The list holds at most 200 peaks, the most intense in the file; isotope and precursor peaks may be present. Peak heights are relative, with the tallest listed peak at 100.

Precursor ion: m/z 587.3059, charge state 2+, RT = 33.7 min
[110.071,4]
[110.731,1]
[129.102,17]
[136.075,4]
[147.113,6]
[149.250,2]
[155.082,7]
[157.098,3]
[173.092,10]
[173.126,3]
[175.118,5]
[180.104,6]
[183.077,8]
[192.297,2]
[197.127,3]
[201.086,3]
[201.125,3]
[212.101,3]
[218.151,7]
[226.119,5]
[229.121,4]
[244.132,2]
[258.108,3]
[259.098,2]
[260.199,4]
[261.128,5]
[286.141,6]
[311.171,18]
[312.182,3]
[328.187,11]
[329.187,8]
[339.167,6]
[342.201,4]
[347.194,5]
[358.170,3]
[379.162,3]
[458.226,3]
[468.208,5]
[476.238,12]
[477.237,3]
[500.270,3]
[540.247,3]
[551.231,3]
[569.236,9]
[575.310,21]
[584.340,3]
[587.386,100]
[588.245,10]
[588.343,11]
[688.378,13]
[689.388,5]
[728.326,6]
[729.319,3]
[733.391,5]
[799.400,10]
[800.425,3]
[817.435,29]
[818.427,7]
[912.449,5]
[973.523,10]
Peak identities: 147.113 -> y1, 218.151 -> y2, 347.194 -> y3, 476.238 -> y4, 575.310 -> y5, 688.378 -> y6, 817.435 -> y7, 973.523 -> y9, 201.086 -> b2, 258.108 -> b3, 129.102 -> y1-H2O, 201.125 -> y2-NH3, 458.226 -> y4-H2O, 183.077 -> b2-H2O, 339.167 -> b4-H2O, 468.208 -> b5-H2O, 173.092 -> a2, 157.098 -> int GV, 229.121 -> int VE, 286.141 -> int GVE, 342.201 -> int VEI
Match: EAGVEIVEEAK, near certain, 99%
Modified residues: none
Elemental formula: C50H84N12O20
Precursor mass error: +4.1 ppm
Intensity explained: 38%
Cleavages seen: 9 of 10
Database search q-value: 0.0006
Neutral mass: 1172.597 Da

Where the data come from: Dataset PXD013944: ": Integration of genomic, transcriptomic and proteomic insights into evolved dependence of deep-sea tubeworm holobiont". Metaproteomic profiling of the symbiont-bearing trophosome of a methane-seep tubeworm, integrated with symbiont genome and holobiont transcriptome data, to study host-symbiont interdependence. Trophosome tissue from three individuals served as replicates; there are no experimental treatment groups. Sample details: organism: Paraescarpia echinospica with endosymbiont; material: trophosome; setting: deep-sea cold seep. Proteolysis was carried out with trypsin. These spectra were measured on LTQ Orbitrap.